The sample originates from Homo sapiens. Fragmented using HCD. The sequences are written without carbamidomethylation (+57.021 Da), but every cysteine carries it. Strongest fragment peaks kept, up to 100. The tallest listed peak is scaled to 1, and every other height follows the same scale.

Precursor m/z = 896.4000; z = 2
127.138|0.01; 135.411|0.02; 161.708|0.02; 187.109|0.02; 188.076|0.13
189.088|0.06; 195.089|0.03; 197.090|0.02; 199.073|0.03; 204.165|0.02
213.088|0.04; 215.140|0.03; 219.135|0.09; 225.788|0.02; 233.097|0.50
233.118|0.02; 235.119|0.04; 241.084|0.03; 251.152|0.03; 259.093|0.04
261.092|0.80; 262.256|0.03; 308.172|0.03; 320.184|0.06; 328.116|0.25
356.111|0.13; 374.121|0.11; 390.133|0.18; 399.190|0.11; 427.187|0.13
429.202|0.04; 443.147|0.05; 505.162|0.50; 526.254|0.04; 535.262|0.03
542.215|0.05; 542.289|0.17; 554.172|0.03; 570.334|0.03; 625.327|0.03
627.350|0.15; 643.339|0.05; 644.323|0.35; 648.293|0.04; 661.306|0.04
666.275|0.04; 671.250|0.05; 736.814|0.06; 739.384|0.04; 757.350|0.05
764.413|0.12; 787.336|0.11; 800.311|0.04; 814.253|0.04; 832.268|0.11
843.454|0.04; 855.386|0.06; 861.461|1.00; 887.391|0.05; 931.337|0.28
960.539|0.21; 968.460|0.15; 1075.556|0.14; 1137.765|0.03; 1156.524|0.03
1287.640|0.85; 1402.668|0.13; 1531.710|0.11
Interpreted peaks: y8 = 861.461; y12 = 1287.640; b2 = 261.092; a2 = 233.097; b4 = 505.162; y12^2 = 644.323; b8 = 931.337; int DPD = 328.116; y9 = 960.539; b3 = 390.133; int PHGHI = 542.289; y6 = 627.350; y10 = 1075.556; int PDDV = 427.187; int EED-H2O = 356.111; y13 = 1402.668; y7 = 764.413; b14^2 = 787.336; b7 = 832.268; y14 = 1531.710; int EED = 374.121; y2 = 219.135; y3 = 320.184; b13^2 = 736.814; int TS = 189.088; precursor-H2O^2 = 887.391; y14-H2O^2 = 757.350; int DP = 213.088; y8-H2O = 843.454; int PHGH = 429.202; int PH = 235.119; int EE = 259.093; b7-H2O = 814.253; int GHI = 308.172; int EE-H2O = 241.084; y5 = 570.334; int HI = 251.152; int IT = 215.140; int HG = 195.089
Call: MEEDPDDVPHGHITSL
Conf.: 0.99
Precursor error: +4.1 ppm
Explained intensity: 85%
Cleavages seen: 11 of 15
Source protein: N-alpha-acetyltransferase 10 (NAA10, P41227)
Location: 60-75
Protein's organism: Homo sapiens
Observed mass: 1790.785 Da
Order not fixed by the main ion series: M1-E2, P5-D6, H12-I13, S15-L16